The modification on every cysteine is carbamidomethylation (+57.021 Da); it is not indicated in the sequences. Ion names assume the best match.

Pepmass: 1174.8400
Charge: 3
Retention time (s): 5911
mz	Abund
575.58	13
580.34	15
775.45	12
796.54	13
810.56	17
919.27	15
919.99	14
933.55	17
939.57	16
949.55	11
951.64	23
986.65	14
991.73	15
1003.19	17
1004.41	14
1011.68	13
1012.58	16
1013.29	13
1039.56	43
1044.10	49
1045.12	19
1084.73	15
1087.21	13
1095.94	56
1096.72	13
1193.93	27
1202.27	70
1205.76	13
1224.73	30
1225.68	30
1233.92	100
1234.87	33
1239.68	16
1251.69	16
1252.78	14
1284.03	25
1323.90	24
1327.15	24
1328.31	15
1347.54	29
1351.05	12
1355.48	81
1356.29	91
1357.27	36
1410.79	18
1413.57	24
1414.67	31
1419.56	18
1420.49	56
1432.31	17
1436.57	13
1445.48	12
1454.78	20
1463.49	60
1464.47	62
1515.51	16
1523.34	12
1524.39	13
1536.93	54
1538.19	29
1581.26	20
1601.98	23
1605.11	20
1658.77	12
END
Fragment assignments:
- y5, 575.58
- b5-H2O, 580.34
- b18 2+, 933.55
- y18 2+, 1044.10
- b23 2+, 1205.76
- y22 2+, 1233.92
- b13-H2O, 1347.54
- y25 2+, 1355.48
- y11, 1356.29
- y11 M+1, 1357.27
- y26-H2O 2+, 1410.79
- y12, 1413.57
- y26 2+ or b14-NH3, 1419.56
- b14, 1436.57
- y27 2+, 1463.49
- b28 2+, 1524.39
- y28 2+, 1536.93
Possible peptides: {"YGTEFSEGSVNPPASVKDDEGNEM(ox)EM(ox)DVIESK": "90%"}
PTMs: oxidation on M24 and oxidation on M26
Chemical formula: C146H224N36O61S2
Calculated mass: 3521.4974 Da
Precursor mass error: +0.2 ppm
Share of listed intensity explained: 38%
Bonds covered: 11 of 31
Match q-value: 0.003
Source protein: Uncharacterized protein (B9G79_07195, A0A1Z3N7B4)
Position in protein: 118-149
Precursor neutral mass: 3521.498 Da

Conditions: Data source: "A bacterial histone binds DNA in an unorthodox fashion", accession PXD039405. The sample: organism: Bdellovibrio bacteriovorus; material: cells; extract: sucrose gradient top fraction (soluble cytosolic proteins); method: LTQ Orbitrap Velos, CID, 120 min stepped gradient. Digestion: trypsin. Fragmentation | CID. Fragment masses are of low resolution, good to about 0.5 m/z.